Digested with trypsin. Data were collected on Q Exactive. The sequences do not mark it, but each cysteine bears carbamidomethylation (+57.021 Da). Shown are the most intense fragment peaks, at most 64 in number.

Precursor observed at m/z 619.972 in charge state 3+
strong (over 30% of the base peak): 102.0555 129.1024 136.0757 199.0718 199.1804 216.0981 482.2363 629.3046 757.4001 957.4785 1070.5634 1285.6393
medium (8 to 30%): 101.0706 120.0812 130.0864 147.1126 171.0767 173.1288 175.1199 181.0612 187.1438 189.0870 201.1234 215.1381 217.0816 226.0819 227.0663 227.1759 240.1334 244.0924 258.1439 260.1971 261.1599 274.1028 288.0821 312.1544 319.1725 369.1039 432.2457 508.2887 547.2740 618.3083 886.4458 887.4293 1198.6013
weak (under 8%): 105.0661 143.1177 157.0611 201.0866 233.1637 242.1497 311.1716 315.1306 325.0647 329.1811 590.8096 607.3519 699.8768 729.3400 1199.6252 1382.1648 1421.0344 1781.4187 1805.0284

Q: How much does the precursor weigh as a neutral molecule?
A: 1856.894 Da, from (m/z − 1.00728) × 3.

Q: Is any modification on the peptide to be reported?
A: No.

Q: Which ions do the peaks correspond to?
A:
ion	m/z
y1	175.1199
y3	319.1725
y4	482.2363
y5	629.3046
y6	757.4001
y7	886.4458
y8	957.4785
y9	1070.5634
y12++	699.8768
b2	244.0924
y10-H2O++	590.8096
b2-H2O	226.0819
b2-NH3	227.0663
a2	216.0981
internal-LS-CO	173.1288
internal-TL-CO	187.1438
internal-DT-CO	189.0870
internal-DT-H2O	199.0718
internal-AE	201.0866
internal-LS	201.1234
internal-TL	215.1381
internal-DT	217.0816
internal-EK-H2O	240.1334
internal-QI	242.1497
internal-EK	258.1439
internal-LSQ-H2O	311.1716
internal-LSQ	329.1811
Imm-Q	101.0706
Imm-E	102.0555
Imm-F	120.0812
Imm-Y	136.0757

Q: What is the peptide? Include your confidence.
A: NEDTLSQIAEKFYGSR - 0.99

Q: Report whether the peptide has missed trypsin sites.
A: No cut occurred after K11, so the count is 1.

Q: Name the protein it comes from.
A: LysM domain protein (FUT82_15720, A0A0B7H2T3, Treponema phagedenis), residues 75 to 90.

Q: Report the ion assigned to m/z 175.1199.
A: The annotation at m/z 175.1199 is y1, which stands for the last residue (R), charge 1+.

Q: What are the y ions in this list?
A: y1, y3, y4, y5, y6, y7, y8, y9 and y12.